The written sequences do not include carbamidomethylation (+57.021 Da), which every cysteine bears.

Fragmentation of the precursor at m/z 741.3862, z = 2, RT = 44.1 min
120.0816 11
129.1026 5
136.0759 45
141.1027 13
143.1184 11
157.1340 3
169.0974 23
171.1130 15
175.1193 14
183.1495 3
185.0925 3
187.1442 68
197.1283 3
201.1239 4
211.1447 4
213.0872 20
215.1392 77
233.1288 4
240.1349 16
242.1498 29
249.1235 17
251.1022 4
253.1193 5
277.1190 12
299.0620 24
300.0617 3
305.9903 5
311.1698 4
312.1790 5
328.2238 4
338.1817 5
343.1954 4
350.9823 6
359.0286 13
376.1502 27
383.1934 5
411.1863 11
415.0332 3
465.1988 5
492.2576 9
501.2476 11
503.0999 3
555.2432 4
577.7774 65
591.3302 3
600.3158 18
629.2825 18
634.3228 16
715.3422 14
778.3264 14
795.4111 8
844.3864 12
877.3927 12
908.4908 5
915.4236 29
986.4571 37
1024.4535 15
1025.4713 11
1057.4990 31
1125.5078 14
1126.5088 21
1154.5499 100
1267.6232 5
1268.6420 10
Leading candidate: TILPAAAQ[Deamidated]DVYYR - 99%
Mods: deamidation on Q8; Elemental formula: C68H104N16O21; Calculated monoisotopic mass: 1480.7562 Da; Precursor error: +1.1 ppm; Source protein: Dolichyl-diphosphooligosaccharide--protein glycosyltransferase subunit 1 (RPN1, P04843); Protein's organism: Homo sapiens
Fragment annotation:
120.0816 11 unassigned
129.1026 5 unassigned
136.0759 45 immonium Y
141.1027 13 internal PA-28
143.1184 11 unassigned
157.1340 3 unassigned
169.0974 23 internal PA
171.1130 15 unassigned
175.1193 14 y1
183.1495 3 internal LP-28
185.0925 3 unassigned
187.1442 68 a2
197.1283 3 b2-18
201.1239 4 unassigned
211.1447 4 internal LP
213.0872 20 unassigned
215.1392 77 b2
233.1288 4 unassigned
240.1349 16 internal PAA
242.1498 29 unassigned
249.1235 17 unassigned
251.1022 4 unassigned
253.1193 5 unassigned
277.1190 12 unassigned
299.0620 24 unassigned
300.0617 3 unassigned
305.9903 5 unassigned
311.1698 4 internal PAAA
312.1790 5 unassigned
328.2238 4 b3
338.1817 5 y2
343.1954 4 unassigned
350.9823 6 unassigned
359.0286 13 unassigned
376.1502 27 unassigned
383.1934 5 unassigned
411.1863 11 unassigned
415.0332 3 unassigned
465.1988 5 unassigned
492.2576 9 unassigned
501.2476 11 y3
503.0999 3 unassigned
555.2432 4 internal PAAAQ[Deamidated]D
577.7774 65 y10^2
591.3302 3 unassigned
600.3158 18 y4
629.2825 18 unassigned
634.3228 16 y11^2
715.3422 14 y5
778.3264 14 unassigned
795.4111 8 unassigned
844.3864 12 y6
877.3927 12 unassigned
908.4908 5 unassigned
915.4236 29 y7
986.4571 37 y8
1024.4535 15 unassigned
1025.4713 11 unassigned
1057.4990 31 y9
1125.5078 14 unassigned
1126.5088 21 unassigned
1154.5499 100 y10
1267.6232 5 y11
1268.6420 10 unassigned

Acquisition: The sample was taken from Homo sapiens. Proteins were subjected to digestion with trypsin. Precursor fragmentation: HCD.